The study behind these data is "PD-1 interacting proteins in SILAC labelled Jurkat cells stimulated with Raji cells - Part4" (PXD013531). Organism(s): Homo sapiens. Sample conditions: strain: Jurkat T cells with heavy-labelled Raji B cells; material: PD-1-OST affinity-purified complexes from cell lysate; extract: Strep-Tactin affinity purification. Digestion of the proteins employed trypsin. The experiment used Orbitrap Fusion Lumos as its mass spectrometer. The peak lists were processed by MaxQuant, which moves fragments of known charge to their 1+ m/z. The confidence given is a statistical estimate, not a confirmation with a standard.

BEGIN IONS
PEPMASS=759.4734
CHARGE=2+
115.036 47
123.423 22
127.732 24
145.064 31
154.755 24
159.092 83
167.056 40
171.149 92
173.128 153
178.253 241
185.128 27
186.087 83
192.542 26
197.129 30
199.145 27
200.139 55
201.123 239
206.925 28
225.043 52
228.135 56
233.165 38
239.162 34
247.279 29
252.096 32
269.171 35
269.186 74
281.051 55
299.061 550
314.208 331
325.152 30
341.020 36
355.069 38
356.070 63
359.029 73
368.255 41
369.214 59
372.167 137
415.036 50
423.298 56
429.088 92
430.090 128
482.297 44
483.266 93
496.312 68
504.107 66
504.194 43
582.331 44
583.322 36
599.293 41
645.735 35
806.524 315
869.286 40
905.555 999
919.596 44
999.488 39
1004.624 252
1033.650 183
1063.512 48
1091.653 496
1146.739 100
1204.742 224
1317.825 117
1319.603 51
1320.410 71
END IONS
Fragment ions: 905.555: y8, 1091.653: y10, 314.208: b3, 1004.624: y9, 201.123: b2, 1204.742: y11, 173.128: a2, 1317.825: y12, 483.266: y4, 171.149: int. VV-CO, 496.312: b5-H2O, 423.298: int. VPLL, 582.331: y5, 269.171: y2, 197.129: int. VP, 199.145: int. VV
Peptide matches:
1. SILLSVPLLVVDNK[Label:13C(6)15N(2)] [0.99]
Molecular formula: C64[13C]6H124N14[15N]2O20
Calculated mass: 1516.9320 Da
Bonds covered: 8 of 13
Protein: Coatomer subunit alpha (COPA, P53621)
Residues: 1031-1044
Organism: Homo sapiens
Precursor neutral mass: 1516.932 Da